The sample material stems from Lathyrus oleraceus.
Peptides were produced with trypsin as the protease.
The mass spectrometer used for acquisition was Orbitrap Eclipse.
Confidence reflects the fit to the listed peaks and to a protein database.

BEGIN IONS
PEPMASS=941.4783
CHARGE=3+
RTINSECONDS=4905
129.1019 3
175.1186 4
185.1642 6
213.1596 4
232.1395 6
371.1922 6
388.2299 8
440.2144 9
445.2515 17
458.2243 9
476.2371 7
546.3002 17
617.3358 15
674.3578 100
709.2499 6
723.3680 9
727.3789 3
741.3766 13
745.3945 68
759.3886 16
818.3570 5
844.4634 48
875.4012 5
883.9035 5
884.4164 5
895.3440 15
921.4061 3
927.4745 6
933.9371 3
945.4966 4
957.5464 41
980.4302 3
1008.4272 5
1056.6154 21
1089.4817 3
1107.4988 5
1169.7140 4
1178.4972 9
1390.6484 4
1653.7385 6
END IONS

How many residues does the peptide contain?
Residue count: 30.

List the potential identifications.
- LSSTSPSVSVNSM(ox)GTSDIVLVAGATGGVGR - almost certain

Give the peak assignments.
y8 = 674.3578 | y9 = 745.3945 | y10 = 844.4634 | y11 = 957.5464 | y12 = 1056.6154 | y6 = 546.3002 | y5 = 445.2515 | b8 = 759.3886 | y7 = 617.3358 | b8-H2O = 741.3766 | b5-H2O = 458.2243 | y4 = 388.2299 | b5 = 476.2371 | internal-IV-CO = 185.1642 | b17 = 1653.7385 | b10-H2O = 927.4745 | y2 = 232.1395 | b4-H2O = 371.1922 | y1 = 175.1186 | internal-IV = 213.1596 | b10 = 945.4966 | y9-H2O = 727.3789

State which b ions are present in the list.
b5, b8, b10 and b17.

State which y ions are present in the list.
y1, y2, y4, y5, y6, y7, y8, y9, y10, y11 and y12.